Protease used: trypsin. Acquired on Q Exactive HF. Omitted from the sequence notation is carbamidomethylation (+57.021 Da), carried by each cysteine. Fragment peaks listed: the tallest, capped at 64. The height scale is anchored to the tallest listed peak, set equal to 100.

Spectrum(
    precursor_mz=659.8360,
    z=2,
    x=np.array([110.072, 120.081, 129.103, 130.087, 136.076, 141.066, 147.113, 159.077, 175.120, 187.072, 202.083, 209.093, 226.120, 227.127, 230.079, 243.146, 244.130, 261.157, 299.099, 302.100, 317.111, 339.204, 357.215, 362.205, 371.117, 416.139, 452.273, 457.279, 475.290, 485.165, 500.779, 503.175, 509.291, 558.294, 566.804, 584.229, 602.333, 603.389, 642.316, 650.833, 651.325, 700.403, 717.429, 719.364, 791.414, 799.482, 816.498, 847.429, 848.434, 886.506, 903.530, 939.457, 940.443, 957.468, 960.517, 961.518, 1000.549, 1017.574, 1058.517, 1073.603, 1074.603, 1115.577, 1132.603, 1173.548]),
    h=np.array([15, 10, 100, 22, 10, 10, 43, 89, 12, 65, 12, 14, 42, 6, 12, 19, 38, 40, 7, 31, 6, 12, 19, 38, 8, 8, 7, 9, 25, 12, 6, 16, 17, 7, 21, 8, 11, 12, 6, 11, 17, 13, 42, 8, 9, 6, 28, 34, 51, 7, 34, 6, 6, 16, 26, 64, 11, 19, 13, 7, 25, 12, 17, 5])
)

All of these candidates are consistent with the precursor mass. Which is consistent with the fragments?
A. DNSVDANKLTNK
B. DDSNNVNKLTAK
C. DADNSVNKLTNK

C: DADNSVNKLTNK. b and y ions that find a matching peak: 10 for A, 1 for B and 19 for C.

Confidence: 0.99
Peaks accounted for: 129.10: y1-H2O; 130.09: y1-NH3; 147.11: y1; 159.08: a2; 187.07: b2; 202.08: internal NS; 230.08: internal DN; 243.15: y2-H2O; 244.13: y2-NH3; 261.16: y2; 299.10: internal DNS-H2O; 302.10: b3; 317.11: internal DNS; 362.21: y3; 416.14: b4; 452.27: y8²⁺; 457.28: y4-H2O; 475.29: y4; 485.17: b5-H2O; 500.78: y9-NH3²⁺; 503.18: b5; 509.29: y9²⁺; 558.29: y10-NH3²⁺; 566.80: y10²⁺; 584.23: b6-H2O; 603.39: y5; 650.83: parent-H2O²⁺; 651.33: parent-NH3²⁺; 700.40: y6-NH3; 717.43: y6; 816.50: y7; 886.51: y8-NH3; 903.53: y8; 939.46: b9-H2O; 940.44: b9-NH3; 957.47: b9; 1000.55: y9-NH3; 1017.57: y9; 1058.52: b10; 1115.58: y10-NH3; 1132.60: y10